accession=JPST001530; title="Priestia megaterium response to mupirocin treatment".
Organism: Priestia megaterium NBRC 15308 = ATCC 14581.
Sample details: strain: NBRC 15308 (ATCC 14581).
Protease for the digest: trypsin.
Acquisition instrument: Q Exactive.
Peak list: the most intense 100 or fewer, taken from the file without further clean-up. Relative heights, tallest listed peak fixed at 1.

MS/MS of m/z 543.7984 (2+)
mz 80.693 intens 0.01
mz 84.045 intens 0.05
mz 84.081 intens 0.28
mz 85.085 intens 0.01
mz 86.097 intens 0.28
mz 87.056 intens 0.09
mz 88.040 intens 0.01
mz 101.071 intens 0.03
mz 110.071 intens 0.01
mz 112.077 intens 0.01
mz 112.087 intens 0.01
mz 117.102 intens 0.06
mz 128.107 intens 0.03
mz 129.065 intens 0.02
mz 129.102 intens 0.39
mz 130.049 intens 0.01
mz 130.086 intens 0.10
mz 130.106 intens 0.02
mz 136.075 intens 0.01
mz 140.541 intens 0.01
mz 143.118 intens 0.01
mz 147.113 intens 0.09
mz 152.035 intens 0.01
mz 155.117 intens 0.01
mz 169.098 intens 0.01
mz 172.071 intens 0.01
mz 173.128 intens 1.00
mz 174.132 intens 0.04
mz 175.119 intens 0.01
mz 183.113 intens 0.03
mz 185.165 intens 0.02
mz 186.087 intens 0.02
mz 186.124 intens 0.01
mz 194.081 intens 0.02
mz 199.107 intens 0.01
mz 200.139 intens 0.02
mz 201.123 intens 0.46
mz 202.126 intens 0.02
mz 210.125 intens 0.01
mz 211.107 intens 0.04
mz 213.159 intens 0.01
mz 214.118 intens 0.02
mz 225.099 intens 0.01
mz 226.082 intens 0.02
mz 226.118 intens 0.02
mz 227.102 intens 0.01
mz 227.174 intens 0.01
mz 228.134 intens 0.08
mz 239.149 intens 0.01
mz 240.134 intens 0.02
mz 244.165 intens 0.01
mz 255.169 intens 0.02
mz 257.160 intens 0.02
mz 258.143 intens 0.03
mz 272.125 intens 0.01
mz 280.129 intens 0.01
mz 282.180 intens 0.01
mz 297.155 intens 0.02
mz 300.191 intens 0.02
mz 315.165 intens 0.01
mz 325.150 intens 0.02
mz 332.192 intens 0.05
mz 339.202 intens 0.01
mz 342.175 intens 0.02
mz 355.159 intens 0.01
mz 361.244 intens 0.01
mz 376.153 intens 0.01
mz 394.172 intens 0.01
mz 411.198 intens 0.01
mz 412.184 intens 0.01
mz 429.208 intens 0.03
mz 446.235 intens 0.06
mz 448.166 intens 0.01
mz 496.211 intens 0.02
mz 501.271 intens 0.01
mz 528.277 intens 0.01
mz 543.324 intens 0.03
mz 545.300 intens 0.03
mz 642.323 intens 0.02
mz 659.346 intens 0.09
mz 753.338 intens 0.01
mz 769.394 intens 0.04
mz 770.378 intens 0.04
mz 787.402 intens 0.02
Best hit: SLVQNVNGQK, 99%
Precursor error: -0.6 ppm | Order taken from the database: S1-L2, N5-V6, G8-Q9
Fragment annotation: immonium Q-NH3 (84.045); immonium K-NH3 (84.081); immonium K-NH3 M+1 (85.085); immonium L/I (86.097); immonium N (87.056); immonium Q (101.071); y1-H2O (129.102); y1-NH3 (130.086); y1-H2O M+1 (130.106); y1 (147.113); internal NG (172.071); a2 (173.128); a2 M+1 (174.132); b2-H2O (183.113); internal LV-CO (185.165); internal GQ (186.087); internal NV-CO (186.124); internal VQ-CO (200.139); b2 (201.123); b2 M+1 (202.126); internal LV (213.159); internal NV (214.118); internal VQ (228.134); y2-H2O (257.160); y2-NH3 (258.143); b3-H2O (282.180); b3 (300.191); y3-NH3 (315.165); y3 (332.192); internal VQN (342.175); y4-NH3 (429.208); y4 (446.235); y5-NH3 (528.277); y6-NH3 (642.323); y6 (659.346); y7-NH3 (770.378); y7 (787.402)